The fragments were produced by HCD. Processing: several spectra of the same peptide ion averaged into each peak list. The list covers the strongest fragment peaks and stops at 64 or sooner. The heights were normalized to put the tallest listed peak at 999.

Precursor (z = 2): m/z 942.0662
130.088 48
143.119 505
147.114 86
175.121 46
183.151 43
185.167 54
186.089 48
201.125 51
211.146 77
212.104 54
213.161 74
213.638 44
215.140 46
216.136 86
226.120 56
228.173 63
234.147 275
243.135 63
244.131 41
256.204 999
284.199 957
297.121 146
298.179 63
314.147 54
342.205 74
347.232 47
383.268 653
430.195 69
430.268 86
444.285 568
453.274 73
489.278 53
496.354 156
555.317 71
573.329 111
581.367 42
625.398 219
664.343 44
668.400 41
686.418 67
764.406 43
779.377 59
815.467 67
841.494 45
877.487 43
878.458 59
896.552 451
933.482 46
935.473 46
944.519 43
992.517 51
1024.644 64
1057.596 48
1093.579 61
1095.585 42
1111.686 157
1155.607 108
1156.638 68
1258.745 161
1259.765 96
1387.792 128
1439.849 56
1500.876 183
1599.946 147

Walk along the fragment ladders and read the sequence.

The precursor, m/z 942.0662 with charge state 2+, has neutral mass 1882.118 Da.

y ladder from the C-terminus, baseline water + proton = 19.018:
y1 147.114: +128.096 = K
y2 234.147: +87.033 = S
y3 347.232: +113.085 = L/I
y4 444.285: +97.053 = P
y5 573.329: +129.044 = E
y6 686.418: +113.089 = L/I
y8 896.552: +210.134 = maybe L/I + P; order not shown
y9 1024.644: +128.092 = K
y10 1111.686: +87.042 = S
y11 1258.745: +147.059 = F
y12 1387.792: +129.047 = E
y13 1500.876: +113.084 = L/I
y14 1599.946: +99.070 = V
From the last y ion to the intact peptide (MH+): 283.18 = residues left unassigned

With a proton (1.007) as the starting point, the b ladder from the N-terminus reads:
b ion 284.199: +283.192 = residues left unassigned
b ion 383.268: +99.069 = V
b ion 496.354: +113.086 = L/I
b ion 625.398: +129.044 = E
b ion 1439.849: +814.451 = residues left unassigned

Combined: <283.192>VLEFSK<210.134>LEPLSK. These steps give only the mass of each gap. Leu and Ile weigh the same, so both are written L.

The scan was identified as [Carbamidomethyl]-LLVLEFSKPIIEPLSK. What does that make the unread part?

283.192: [Carbamidomethyl]-LL, 283.190 by calculation
210.134: PI, 210.137 by calculation
Whole peptide: calculated 1882.118 Da, measured 1882.118.

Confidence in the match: 0.99
Ions assigned: y1-NH3+ 130.088, a1+ 143.119, y1+ 147.114, internal-PI-CO 183.151, internal-LV-CO 185.167, internal-LS 201.125, internal-PI 211.146, internal-LV 213.161, internal-LE-CO 215.140, y2-H2O+ 216.136, y2+ 234.147, internal-LE 243.135, a2+ 256.204, b2+ 284.199, internal-PLS 298.179, internal-VLE 342.205, y3+ 347.232, b3+ 383.268, y4+ 444.285, internal-PIIE 453.274, internal-VLEF 489.278, b4+ 496.354, y5-H2O+ 555.317, y5+ 573.329, b5+ 625.398, y6-H2O+ 668.400, y6+ 686.418, b7-H2O+ 841.494, y8+ 896.552, y9+ 1024.644, y10+ 1111.686, y11+ 1258.745, y11+ iso1 1259.765, y12+ 1387.792, b12+ 1439.849, y13+ 1500.876, y14+ 1599.946